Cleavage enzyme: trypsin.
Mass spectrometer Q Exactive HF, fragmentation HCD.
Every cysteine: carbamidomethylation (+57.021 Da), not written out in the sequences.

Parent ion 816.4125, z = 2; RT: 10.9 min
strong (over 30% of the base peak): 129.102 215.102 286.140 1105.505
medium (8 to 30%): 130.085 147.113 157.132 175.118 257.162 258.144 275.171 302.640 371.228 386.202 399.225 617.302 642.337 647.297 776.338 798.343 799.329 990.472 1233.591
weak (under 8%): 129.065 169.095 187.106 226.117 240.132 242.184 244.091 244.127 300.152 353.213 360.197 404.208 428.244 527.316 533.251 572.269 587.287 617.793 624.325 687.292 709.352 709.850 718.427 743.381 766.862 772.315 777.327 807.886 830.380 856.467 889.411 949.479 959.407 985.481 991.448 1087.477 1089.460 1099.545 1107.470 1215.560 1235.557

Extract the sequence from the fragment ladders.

Taking the precursor at m/z 816.4125 with its charge of 2+, we get a neutral mass of 1630.810 Da.

y fragments, read from the C-terminus, starting with one water and one proton (19.018):
y1 147.113: +128.095 = K
y2 275.171: +128.058 = Q
y3 404.208: +129.037 = E
y4 533.251: +129.043 = E
y5 647.297: +114.046 = N
y6 776.338: +129.041 = E
y7 889.411: +113.073 = L/I
y8 990.472: +101.061 = T
y9 1105.505: +115.033 = D
y10 1233.591: +128.086 = K
What remains between the final y ion and the whole peptide (MH+)? 398.23 = a gap that this step does not resolve

b series, read from the N-terminus, beginning at a proton (1.007):
b2 215.102: +214.095 = possibly D + V
b3 286.140: +71.038 = A
b4 399.225: +113.085 = L/I
b5 527.316: +128.091 = K
b6 642.337: +115.021 = D
b7 743.381: +101.044 = T
b8 856.467: +113.086 = L/I
b10 1099.545: +243.078 = possibly D + Q, or E + N

From these steps alone: [gap 214.095]ALKDTLENEEQK. I and L are not distinguished.

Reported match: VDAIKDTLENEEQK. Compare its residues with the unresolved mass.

The gap of 214.095 is VD, calculated 214.095.
The whole peptide comes to 1630.805 Da, against 1630.810 measured.

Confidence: very strong
What each peak is: 286.140 = b(3) | 129.102 = y(1)-18 | 215.102 = b(2) | 1105.505 = y(9) | 1233.591 = y(10) | 258.144 = a(3) | 371.228 = a(4) | 147.113 = y(1) | 776.338 = y(6) | 990.472 = y(8) | 275.171 = y(2) | 647.297 = y(5) | 617.302 = y(10)^2 | 399.225 = b(4) | 386.202 = y(3)-18 | 642.337 = b(6) | 130.085 = y(1)-17 | 242.184 = int IK | 404.208 = y(3) | 533.251 = y(4) | 1087.477 = y(9)-18 | 889.411 = y(7) | 743.381 = b(7) | 766.862 = y(13)^2 | 709.850 = y(12)^2 13C | 709.352 = y(12)^2 | 300.152 = int DAI | 856.467 = b(8) | 187.106 = a(2) | 244.127 = int KD | 1215.560 = y(10)-18 | 244.091 = int EN | 807.886 = prec-17^2 | 624.325 = b(6)-18 | 1099.545 = b(10) | 527.316 = b(5)